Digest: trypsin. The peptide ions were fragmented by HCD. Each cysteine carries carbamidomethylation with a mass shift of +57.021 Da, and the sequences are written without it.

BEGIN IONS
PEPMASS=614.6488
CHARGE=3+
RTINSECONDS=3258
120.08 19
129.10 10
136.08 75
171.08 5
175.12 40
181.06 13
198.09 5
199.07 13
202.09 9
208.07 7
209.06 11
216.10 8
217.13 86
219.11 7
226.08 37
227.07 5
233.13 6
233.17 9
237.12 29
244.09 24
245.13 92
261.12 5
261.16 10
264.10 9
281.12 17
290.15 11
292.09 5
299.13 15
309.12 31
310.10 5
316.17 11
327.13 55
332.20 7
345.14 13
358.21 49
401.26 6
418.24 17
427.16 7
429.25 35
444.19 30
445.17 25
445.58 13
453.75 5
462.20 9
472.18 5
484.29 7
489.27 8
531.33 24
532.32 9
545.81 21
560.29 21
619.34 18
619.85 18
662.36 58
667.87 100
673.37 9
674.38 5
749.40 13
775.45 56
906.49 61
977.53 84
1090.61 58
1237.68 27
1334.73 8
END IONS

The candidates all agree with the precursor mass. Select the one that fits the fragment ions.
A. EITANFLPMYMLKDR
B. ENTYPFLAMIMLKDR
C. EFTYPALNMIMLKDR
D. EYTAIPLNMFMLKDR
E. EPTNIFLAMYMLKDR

(B)
Ion matches (b and y): 5 for A, 19 for B, 8 for C, 5 for D and 5 for E.

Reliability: 99%
Peak labels: 120.08 imm. F, 136.08 imm. Y, 175.12 y1, 216.10 a2, 217.13 internal-PF-28, 226.08 b2-18, 227.07 b2-17, 233.13 internal-YP-28, 233.17 internal-FL-28, 244.09 b2, 245.13 internal-PF, 261.12 internal-YP, 261.16 internal-FL, 290.15 y2, 316.17 internal-LAM, 327.13 b3-18, 332.20 internal-FLA, 345.14 b3, 358.21 internal-PFL, 418.24 y3, 429.25 internal-PFLA, 453.75 y7^2+, 489.27 y8^2+, 531.33 y4, 545.81 y9^2+, 560.29 internal-PFLAM, 619.34 y10^2+, 619.85 y10^2+ 13C, 662.36 y5, 667.87 y11^2+, 749.40 y12^2+, 775.45 y6, 906.49 y7, 977.53 y8, 1090.61 y9, 1237.68 y10, 1334.73 y11